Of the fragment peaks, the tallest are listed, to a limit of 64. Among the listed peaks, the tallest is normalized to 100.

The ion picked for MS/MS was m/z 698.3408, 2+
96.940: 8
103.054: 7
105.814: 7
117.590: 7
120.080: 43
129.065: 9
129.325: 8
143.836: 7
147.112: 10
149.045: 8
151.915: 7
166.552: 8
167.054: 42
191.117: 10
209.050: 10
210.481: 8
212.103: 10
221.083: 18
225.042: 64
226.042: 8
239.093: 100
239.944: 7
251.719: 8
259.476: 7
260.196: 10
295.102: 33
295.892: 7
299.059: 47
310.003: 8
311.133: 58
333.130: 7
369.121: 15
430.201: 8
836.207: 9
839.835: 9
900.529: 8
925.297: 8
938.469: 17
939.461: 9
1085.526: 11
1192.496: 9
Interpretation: (pyro)-QQAFGYTVEELK
Probability: 0.90
PTMs: cyclisation to pyroglutamate on the N-terminus | Elemental formula: C64H94N14O21 | Error: -3.4 ppm | Share of listed intensity explained: 21% | Cleavages seen: 4 of 11 | Species: Nitrospira moscoviensis | Order not fixed by the main ion series: Q1-A3, G5-E10
Peak annotations: y1 = 147.11, y2 = 260.20, y8 = 938.47, b3 = 311.13, a2 = 212.10, F immonium = 120.08

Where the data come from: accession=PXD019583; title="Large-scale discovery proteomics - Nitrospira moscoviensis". This sample is of Nitrospira moscoviensis origin. Sample details: run type: fraction series; strain: M-1; genome: NZ_CP011801.1; material: cells; medium: NOB mineral salts medium with nitrite; setting: membrane bioreactor, steady state; extract: soluble protein fraction, high pH reversed-phase fractionated; fraction: high pH fraction 3. Proteins were digested with trypsin. Analysis was carried out on Q Exactive.